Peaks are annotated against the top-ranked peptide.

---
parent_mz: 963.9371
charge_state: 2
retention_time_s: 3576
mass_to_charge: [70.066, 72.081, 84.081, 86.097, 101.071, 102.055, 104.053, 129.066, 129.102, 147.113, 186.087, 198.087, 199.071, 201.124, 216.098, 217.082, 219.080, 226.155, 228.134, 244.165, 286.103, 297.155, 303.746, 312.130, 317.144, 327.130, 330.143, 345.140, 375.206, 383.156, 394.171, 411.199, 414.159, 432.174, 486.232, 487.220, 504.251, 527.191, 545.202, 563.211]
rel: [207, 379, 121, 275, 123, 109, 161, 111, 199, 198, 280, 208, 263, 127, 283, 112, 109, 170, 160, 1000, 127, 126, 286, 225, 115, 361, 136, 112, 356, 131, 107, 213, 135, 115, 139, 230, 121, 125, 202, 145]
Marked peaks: 147.113 [y1+], 244.165 [y2+], 375.206 [y3+], 504.251 [y4+], 129.066 [b2+], 216.098 [b3+], 345.140 [b4+], 432.174 [b5+], 563.211 [b6+], 129.102 [y1-H2O+], 226.155 [y2-H2O+], 486.232 [y4-H2O+], 487.220 [y4-NH3+], 198.087 [b3-H2O+], 327.130 [b4-H2O+], 414.159 [b5-H2O+], 545.202 [b6-H2O+], 101.071 [a2+], 317.144 [a4+], 199.071 [int SE-H2O], 217.082 [int SE], 219.080 [int SM], 228.134 [int VQ], 70.066 [immonium P], 72.081 [immonium V], 84.081 [immonium K-NH3], 86.097 [immonium L/I], 102.055 [immonium E], 104.053 [immonium M]
Best candidate: AGSESMVQFLNMQEMPK (confidence 90%)
Intensity explained: 77% | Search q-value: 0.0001

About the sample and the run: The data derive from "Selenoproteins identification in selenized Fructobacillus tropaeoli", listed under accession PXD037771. Origin (species): Fructobacillus tropaeoli. Sample conditions: strain: CRL 2034; material: cell-free extract; medium: MRSf; time: 24 h growth; extract: size-exclusion chromatography selenium peak fraction, trypsin digest. Cleaved with trypsin. Setup: Q Exactive HF, HCD.